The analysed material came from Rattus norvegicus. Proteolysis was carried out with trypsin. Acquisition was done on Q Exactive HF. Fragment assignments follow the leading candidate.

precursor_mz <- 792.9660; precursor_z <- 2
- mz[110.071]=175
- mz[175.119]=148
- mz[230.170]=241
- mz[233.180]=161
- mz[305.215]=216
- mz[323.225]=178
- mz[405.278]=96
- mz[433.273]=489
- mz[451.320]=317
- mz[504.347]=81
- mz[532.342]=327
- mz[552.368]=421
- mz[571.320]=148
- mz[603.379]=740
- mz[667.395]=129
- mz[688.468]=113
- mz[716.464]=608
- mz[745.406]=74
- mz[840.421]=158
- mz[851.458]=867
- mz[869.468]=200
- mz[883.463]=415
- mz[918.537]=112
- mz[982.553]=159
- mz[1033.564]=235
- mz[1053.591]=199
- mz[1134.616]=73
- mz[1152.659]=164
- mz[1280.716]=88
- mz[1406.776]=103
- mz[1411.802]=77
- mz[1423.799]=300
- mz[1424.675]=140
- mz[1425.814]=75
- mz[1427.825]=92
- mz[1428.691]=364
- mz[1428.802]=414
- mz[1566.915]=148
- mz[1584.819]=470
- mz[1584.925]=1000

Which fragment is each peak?
305.215 → cleaved tag
405.278 → a1
433.273 → b1
451.320 → y1
504.347 → a2
532.342 → b2
552.368 → y2
603.379 → b3
667.395 → y3
688.468 → a4
716.464 → b4
851.458 → y4-H2O
869.468 → y4
918.537 → b5
982.553 → y5
1033.564 → b6
1053.591 → y6
1134.616 → b7
1152.659 → y7
1584.925 → parent

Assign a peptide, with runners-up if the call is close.
1. (+304.21)-QVALW(+15.99)DTK(+304.21) - 90%

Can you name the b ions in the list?
b1, b2, b3, b4, b5, b6 and b7.